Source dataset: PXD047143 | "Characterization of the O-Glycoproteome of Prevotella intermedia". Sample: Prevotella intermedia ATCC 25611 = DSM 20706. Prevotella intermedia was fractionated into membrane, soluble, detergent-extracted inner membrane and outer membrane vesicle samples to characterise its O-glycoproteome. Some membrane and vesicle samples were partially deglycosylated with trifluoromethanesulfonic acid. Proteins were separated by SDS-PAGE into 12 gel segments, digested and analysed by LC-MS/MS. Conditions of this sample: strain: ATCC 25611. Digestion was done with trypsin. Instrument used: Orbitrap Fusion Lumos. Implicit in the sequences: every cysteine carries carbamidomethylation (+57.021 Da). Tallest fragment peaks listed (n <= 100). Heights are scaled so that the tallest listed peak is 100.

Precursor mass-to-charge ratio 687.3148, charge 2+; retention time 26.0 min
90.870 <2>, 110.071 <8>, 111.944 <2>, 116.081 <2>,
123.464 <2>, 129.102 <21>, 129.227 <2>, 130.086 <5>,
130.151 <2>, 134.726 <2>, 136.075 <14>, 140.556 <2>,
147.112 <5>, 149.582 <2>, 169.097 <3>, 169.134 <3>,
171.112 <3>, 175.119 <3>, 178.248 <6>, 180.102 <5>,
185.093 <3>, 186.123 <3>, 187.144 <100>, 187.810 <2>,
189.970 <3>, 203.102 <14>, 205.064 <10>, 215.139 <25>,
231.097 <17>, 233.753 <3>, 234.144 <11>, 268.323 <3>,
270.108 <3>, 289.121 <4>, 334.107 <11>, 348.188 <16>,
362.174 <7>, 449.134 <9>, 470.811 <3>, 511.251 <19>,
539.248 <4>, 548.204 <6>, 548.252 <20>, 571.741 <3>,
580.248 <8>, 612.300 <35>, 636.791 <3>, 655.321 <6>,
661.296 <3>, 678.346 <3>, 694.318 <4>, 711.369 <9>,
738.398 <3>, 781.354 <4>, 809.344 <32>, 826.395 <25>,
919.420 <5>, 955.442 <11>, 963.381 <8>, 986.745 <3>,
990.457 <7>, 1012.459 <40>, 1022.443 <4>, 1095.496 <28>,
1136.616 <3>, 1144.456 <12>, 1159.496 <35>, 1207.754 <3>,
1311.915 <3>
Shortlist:
#1 TIM(ox)GEDVTYNSK	75%
Annotated peaks:
* 147.11 = y1
* 234.14 = y2
* 348.19 = y3
* 511.25 = y4
* 612.30 = y5
* 711.37 = y6
* 826.40 = y7
* 955.44 = y8
* 1012.46 = y9
* 1159.50 = y10
* 580.25 = y10++
* 636.79 = y11++
* 215.14 = b2
* 362.17 = b3
* 129.10 = y1-H2O
* 130.09 = y1-NH3
* 1095.50 = y10-CH4SO
* 548.25 = y10-CH4SO++
* 571.74 = y10-NH3++
* 187.14 = a2
* 655.32 = precursor-CH4SO++
* 205.06 = int(M(ox)G)
* 334.11 = int(M(ox)GE)
* 449.13 = int(M(ox)GED)
* 136.08 = Y immonium